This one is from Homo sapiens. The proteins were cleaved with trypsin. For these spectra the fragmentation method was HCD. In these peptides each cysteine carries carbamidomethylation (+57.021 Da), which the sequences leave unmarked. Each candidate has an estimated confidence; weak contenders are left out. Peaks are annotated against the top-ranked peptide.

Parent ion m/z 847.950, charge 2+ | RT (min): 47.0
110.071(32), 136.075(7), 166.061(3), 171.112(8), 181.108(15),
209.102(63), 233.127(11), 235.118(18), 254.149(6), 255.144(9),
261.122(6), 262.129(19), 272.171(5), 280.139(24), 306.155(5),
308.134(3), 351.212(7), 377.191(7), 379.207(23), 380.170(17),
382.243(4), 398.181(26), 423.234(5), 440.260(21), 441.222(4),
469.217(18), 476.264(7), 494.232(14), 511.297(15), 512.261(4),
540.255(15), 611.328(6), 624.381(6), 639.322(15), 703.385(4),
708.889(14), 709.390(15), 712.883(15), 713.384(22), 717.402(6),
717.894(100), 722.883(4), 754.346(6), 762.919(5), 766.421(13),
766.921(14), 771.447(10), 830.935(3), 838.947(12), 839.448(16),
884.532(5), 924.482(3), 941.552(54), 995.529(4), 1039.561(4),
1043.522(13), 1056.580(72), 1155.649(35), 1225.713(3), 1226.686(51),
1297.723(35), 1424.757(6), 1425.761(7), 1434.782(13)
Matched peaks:
  272.171 y2 +PR
  440.260 y4 +PA
  511.297 y5 +A
  624.381 y6 +L
  771.447 y7 +F
  884.532 y8 +L
  941.552 y9 +G
  1056.580 y10 +N(deam)
  1155.649 y11 +V
  1226.686 y12 +A
  1297.723 y13 +A
  1434.782 y14 +H
  717.894 y14++
  766.421 y15++ +P
  261.122 b2 +YP
  398.181 b3 +H
  469.217 b4 +A
  540.255 b5 +A
  639.322 b6 +V
  754.346 b7 +N(deam)
  255.144 y2-NH3
  423.234 y4-NH3
  1039.561 y10-NH3
  380.170 b3-H2O
  233.127 a2
  441.222 a4
  512.261 a5
  611.328 a6
  838.947 precursor-H2O++
  171.112 internal AV
  181.108 internal HA-CO
  209.102 internal HA
  235.118 internal PH
  280.139 internal HAA
  306.155 internal PHA
  377.191 internal PHAA
  379.207 internal HAAV
  110.071 imm(H)
  136.075 imm(Y)
  766.921 y15++ M+1
  839.448 precursor-H2O++ M+1
Sequences that fit:
  YPHAAVN(deam)GLFLAPAPR (prob. 0.99)
Mods: deamidation on N7
Calculated mass: 1693.8940 Da
Intensity explained: 81%
Cleavages seen: 13 of 15
Source protein: ER membrane protein complex subunit 9 (EMC9, Q9Y3B6)
Position in protein: 21-36